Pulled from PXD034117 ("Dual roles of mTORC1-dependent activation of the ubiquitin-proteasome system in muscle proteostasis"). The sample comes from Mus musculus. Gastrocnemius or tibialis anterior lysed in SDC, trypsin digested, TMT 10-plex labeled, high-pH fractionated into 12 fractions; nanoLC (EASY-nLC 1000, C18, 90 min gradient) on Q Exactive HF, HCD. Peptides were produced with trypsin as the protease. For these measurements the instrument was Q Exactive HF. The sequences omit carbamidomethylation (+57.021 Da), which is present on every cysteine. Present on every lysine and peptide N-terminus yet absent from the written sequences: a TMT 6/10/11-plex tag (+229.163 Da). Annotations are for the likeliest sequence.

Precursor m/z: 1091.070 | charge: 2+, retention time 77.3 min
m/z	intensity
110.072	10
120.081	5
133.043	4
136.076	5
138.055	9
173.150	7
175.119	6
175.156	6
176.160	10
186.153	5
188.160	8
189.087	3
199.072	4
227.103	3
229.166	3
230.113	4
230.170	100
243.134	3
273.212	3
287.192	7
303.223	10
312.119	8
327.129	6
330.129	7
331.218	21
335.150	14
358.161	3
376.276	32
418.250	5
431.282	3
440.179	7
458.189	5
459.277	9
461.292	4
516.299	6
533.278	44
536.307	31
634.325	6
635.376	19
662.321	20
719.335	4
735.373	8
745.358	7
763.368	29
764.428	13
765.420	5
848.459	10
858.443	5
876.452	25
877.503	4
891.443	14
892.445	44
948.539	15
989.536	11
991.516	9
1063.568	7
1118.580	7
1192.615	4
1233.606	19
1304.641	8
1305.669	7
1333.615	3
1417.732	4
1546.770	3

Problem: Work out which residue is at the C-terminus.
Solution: Lysine, written K.

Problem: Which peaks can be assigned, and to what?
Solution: 376.276: y1+ +K; 536.307: y2+ +C; 635.376: y3+ +V; 877.503: y5+ +IE; 948.539: y6+ +A; 1063.568: y7+ +D; 1192.615: y8+ +E; 331.218: b1+ +T; 418.250: b2+ +S; 533.278: b3+ +D; 662.321: b4+ +E; 763.368: b5+ +T; 876.452: b6+ +L; 989.536: b7+ +L; 1118.580: b8+ +E; 1233.606: b9+ +D; 1304.641: b10+ +A; 1417.732: b11+ +I; 1546.770: b12+ +E; 745.358: b5-H2O+; 858.443: b6-H2O+; 303.223: a1+; 634.325: a4+; 735.373: a5+; 848.459: a6+; 243.134: LE internal; 358.161: LED internal; 133.043: Imm-C(cam); 230.170: whole tag

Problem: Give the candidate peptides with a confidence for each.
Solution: TSDETLLEDAIEVCK (fairly confident, 90%)

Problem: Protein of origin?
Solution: Ubiquitin carboxyl-terminal hydrolase isozyme L3 (Uchl3, Q9JKB1), residues 196 to 210.

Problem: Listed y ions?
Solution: y1, y2, y3, y5, y6, y7 and y8.

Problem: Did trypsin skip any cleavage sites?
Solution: None were missed.

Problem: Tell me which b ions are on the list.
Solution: b1, b2, b3, b4, b5, b6, b7, b8, b9, b10, b11 and b12.